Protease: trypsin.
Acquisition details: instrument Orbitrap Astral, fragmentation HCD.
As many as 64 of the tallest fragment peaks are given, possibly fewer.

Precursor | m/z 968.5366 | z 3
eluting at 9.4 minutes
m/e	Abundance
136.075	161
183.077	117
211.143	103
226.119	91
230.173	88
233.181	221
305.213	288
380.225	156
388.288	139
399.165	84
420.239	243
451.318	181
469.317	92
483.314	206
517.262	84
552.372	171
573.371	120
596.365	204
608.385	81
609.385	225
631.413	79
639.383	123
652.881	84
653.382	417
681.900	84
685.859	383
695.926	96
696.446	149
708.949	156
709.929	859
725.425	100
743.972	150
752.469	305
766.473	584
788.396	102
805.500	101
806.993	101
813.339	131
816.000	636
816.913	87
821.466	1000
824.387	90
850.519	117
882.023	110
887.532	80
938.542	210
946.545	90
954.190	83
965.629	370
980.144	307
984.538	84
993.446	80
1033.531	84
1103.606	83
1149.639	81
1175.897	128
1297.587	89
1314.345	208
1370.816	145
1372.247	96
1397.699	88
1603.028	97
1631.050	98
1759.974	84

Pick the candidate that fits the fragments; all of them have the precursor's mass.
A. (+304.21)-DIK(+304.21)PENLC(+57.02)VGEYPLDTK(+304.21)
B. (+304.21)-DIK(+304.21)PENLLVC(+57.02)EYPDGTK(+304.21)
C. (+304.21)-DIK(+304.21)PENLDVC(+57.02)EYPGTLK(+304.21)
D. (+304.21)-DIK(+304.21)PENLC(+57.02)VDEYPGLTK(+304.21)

Answer: B ((+304.21)-DIK(+304.21)PENLLVC(+57.02)EYPDGTK(+304.21)).

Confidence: 0.99
Peak assignments: 136.075 imm(Y) | 305.213 intact tag | 420.239 b1+ | 451.318 y1+ | 483.314 b3++ | 552.372 y2+ | 596.365 b5++ | 609.385 y3+ | 653.382 b6++ | 709.929 b7++ | 766.473 b8++ | 806.993 b9-H2O++ | 816.000 b9++ | 821.466 y5+ | 965.629 b3+ | 984.538 y6+